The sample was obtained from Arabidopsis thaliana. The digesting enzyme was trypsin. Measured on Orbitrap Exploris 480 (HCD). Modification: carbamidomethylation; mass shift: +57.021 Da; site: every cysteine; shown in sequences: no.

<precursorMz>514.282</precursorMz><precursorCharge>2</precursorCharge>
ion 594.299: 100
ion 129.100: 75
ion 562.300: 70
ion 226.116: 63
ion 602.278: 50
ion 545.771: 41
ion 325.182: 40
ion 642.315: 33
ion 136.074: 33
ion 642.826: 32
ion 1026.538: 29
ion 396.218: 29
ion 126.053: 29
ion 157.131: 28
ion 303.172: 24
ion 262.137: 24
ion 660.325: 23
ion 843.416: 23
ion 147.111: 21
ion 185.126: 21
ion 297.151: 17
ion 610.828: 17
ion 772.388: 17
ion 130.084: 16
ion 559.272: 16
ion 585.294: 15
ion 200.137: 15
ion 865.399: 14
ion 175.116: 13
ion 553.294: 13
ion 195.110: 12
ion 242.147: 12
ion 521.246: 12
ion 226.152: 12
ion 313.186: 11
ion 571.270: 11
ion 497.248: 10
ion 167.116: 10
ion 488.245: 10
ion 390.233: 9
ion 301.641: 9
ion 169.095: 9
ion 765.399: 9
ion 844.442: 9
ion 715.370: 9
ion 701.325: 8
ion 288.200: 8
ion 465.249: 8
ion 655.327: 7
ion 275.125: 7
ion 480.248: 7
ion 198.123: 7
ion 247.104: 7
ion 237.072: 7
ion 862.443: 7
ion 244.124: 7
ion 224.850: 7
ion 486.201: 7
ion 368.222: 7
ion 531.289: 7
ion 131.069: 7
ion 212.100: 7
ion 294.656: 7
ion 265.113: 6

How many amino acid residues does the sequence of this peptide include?
Its length is 10 residues.

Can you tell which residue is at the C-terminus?
R, that is, arginine.

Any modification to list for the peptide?
No, none.

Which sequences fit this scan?
ALAGLPSDQR 0.99

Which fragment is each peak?
157.131 a2
167.116 b2-18
175.116 y1
185.126 b2
301.641 y5^2
303.172 y2
313.186 b4
602.278 y5
715.370 y6
772.388 y7
843.416 y8

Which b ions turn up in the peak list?
b2 and b4.

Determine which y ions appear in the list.
y1, y2, y5, y6, y7 and y8.